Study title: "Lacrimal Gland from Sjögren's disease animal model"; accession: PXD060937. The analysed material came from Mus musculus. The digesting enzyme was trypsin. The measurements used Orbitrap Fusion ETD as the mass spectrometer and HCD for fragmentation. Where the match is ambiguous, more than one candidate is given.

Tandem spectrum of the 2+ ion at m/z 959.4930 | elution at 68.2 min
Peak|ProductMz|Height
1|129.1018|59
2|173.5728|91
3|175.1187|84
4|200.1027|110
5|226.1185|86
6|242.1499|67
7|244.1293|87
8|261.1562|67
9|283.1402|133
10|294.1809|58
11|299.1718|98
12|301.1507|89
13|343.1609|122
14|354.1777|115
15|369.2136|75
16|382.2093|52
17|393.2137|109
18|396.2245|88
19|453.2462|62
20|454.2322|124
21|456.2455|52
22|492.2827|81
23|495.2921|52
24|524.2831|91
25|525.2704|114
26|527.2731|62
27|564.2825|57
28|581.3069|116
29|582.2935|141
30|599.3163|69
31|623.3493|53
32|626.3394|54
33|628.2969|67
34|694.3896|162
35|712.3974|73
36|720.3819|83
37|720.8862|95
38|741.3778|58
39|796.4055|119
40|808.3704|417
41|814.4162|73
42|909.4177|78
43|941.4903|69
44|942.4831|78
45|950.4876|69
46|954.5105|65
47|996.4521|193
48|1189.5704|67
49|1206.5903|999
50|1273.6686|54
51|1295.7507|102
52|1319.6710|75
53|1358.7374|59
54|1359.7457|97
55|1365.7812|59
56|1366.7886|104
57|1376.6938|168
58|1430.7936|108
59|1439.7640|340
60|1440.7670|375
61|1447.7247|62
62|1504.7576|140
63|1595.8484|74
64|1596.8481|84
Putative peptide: QATLGAGLPISTPC(+45.99)TTVNK [99%]
Calculated mass: 1916.9700 Da
Error: +0.8 ppm
Explained intensity: 54%
Source protein: Acetyl-CoA acetyltransferase, mitochondrial (Acat1, Q8QZT1)
Protein positions: 103-121
Fragment matches: y2 = 261.16, y7 = 808.37, y8 = 909.42, y9 = 996.45, y11 = 1206.59, y12 = 1319.67, y13 = 1376.69, y14 = 1447.72, y15 = 1504.76, b2 = 200.10, b3 = 301.15, b7 = 599.32, b8 = 712.40, y1-H2O = 129.10, y2-NH3 = 244.13, y11-NH3 = 1189.57, b3-H2O = 283.14, b4-H2O = 396.22, b5-H2O = 453.25, b5-NH3 = 454.23, b6-H2O = 524.28, b6-NH3 = 525.27, b7-H2O = 581.31, b7-NH3 = 582.29, b8-H2O = 694.39, prec-H2O 2+ = 950.49, internal-LGA = 242.15, internal-LGAG = 299.17